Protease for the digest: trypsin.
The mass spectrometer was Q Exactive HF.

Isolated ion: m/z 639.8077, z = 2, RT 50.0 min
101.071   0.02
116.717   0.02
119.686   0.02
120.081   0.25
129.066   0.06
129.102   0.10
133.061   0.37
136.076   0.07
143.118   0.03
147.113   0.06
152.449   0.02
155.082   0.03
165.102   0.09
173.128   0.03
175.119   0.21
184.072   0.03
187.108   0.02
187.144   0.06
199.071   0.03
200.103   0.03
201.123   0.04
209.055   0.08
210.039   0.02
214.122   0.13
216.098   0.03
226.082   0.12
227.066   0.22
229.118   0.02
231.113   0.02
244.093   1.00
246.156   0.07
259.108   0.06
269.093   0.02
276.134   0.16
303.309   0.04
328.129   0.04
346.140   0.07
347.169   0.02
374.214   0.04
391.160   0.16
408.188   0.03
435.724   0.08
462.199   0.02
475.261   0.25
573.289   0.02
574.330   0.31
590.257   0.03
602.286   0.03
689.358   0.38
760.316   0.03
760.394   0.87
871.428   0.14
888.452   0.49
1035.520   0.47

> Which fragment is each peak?
101.071 (imm. Q), 120.081 (imm. F), 173.128 (internal VT-CO), 175.119 (y1), 200.103 (internal QA), 201.123 (internal VT), 216.098 (a2), 226.082 (b2-H2O), 227.066 (b2-NH3), 244.093 (b2), 246.156 (y2), 276.134 (internal QF), 347.169 (internal FQA), 374.214 (y3), 391.160 (b3), 435.724 (y8-H2O^2), 462.199 (internal FQAD), 475.261 (y4), 573.289 (y10-H2O^2), 574.330 (y5), 590.257 (b5), 689.358 (y6), 760.394 (y7), 871.428 (y8-NH3), 888.452 (y8), 1035.520 (y9)

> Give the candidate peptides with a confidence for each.
DQFQADVTQAR [almost certain, 99%]